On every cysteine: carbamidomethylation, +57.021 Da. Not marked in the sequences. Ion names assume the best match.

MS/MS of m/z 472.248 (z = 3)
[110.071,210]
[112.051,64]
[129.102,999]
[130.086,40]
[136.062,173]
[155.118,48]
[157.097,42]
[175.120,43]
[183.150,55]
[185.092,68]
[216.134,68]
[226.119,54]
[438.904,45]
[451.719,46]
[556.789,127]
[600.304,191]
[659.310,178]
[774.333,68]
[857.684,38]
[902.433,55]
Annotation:
175.120 y(1)
216.134 b(2)
451.719 y(8)(2+)
600.304 y(11)(2+)
659.310 y(6)
774.333 y(7)
902.433 y(8)
Candidate: SKSPLKDGPDSQR (0.99)
Modified residues: none
Molecular formula: C58H99N19O22
Intensity explained: 25%
Backbone bonds with an ion: 5 of 12
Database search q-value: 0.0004
Taxon: Caenorhabditis elegans

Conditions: organism=Caenorhabditis elegans. The sample: material: whole animals, neuronal proteins labelled by TurboID; genotype: pkc-1(nj3) loss of function; pan-neuronal TurboID; time: young adult; extract: streptavidin-enriched proteins, phosphopeptides. The peptides come from proteins digested with trypsin. The measurements used Q Exactive HF as the mass spectrometer and HCD for fragmentation.